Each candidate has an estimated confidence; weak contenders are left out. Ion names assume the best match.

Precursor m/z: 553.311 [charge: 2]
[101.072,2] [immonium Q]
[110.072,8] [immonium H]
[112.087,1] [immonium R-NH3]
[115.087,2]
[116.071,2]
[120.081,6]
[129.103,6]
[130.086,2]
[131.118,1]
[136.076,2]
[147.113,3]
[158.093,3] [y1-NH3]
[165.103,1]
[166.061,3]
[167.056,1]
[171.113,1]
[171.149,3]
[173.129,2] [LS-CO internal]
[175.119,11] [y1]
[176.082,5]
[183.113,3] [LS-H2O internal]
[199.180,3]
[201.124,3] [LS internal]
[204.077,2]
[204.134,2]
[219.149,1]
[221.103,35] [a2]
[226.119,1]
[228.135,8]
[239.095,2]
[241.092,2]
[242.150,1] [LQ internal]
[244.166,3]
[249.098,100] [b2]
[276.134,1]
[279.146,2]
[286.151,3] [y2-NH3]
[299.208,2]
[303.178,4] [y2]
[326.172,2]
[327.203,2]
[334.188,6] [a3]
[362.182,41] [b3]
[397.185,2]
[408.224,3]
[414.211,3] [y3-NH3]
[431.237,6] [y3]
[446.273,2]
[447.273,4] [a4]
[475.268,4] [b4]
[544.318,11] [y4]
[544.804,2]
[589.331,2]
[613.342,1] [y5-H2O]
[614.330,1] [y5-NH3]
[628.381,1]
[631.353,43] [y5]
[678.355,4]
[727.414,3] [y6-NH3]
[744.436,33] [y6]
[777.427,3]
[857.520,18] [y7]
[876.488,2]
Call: [Gln->pyro-Glu]-QHLLSLQQR
Match probability: 0.99
Modifications: cyclisation to pyroglutamate on the N-terminus
Formula: C48H80N16O14
Matched intensity: 79%
Bond coverage: 7 of 8
Protein: YLP motif-containing protein 1 (YLPM1, P49750)
Location: 300-308
Organism: Homo sapiens

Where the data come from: Sample species: Homo sapiens. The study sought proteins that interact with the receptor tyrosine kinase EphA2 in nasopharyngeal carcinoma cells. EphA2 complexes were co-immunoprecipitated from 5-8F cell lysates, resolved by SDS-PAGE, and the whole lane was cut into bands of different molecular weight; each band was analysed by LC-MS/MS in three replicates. Cleavage enzyme: trypsin. Mass spectrometer: Q Exactive. Fragmentation method: HCD.